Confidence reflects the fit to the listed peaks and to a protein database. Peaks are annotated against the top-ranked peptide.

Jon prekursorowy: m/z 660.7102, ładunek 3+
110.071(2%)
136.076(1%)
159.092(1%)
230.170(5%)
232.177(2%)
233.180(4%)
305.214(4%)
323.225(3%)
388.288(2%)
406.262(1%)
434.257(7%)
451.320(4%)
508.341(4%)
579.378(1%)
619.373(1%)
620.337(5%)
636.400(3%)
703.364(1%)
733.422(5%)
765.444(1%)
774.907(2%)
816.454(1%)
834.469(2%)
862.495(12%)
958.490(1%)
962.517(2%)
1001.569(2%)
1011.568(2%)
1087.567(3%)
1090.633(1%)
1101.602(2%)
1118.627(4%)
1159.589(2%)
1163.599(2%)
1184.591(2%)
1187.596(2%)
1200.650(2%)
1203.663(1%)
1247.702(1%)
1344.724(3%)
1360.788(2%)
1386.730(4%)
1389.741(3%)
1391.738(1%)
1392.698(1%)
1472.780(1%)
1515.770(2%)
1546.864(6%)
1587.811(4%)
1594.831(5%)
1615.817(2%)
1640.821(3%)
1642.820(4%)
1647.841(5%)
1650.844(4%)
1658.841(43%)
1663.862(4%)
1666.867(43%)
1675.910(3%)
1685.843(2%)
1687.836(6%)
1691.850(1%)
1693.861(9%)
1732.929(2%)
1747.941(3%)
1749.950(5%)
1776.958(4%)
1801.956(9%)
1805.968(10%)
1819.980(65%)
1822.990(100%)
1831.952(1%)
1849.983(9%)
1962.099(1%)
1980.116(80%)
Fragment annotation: 1980.12 is parent | 862.50 is y5 | 434.26 is b1 | 1546.86 is y10 | 620.34 is b2 | 733.42 is b3 | 305.21 is whole tag | 451.32 is y1 | 1118.63 is b6 | 508.34 is y2 | 1344.72 is b8 | 636.40 is y3 | 834.47 is b4 | 1001.57 is y6-NH3 | 1101.60 is b6-NH3 | 1360.79 is y9 | 1247.70 is y8 | 159.09 is immonium W | 1472.78 is b9 | 765.44 is y4 | 406.26 is a1 | 816.45 is b4-H2O | 1090.63 is a6 | 619.37 is y3-NH3
Possible identities:
1. [TMTpro]-EWLTQRPEQGK[TMTpro] - 90%
Calculated monoisotopic mass: 1979.1086 Da
Precursor error: +0.1 ppm
Bonds covered: 9 of 10
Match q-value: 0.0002
Protein: ATP-dependent RNA helicase SUPV3L1, mitochondrial (Supv3l1, Q5EBA1)
Residues: 751-761
Taxon: Rattus norvegicus
Precursor neutral mass: 1979.109 Da
Order taken from the database: Q5-R6

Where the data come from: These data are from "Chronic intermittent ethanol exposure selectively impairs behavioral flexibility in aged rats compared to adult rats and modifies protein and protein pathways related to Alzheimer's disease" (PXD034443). Source species: Rattus norvegicus. The sample: material: hippocampus; time: aged (70 weeks old at start); tmt mix: ethanol gavage and water gavage rats; fraction: 8. Digestion enzyme: trypsin. The experiment used Q Exactive HF as its mass spectrometer.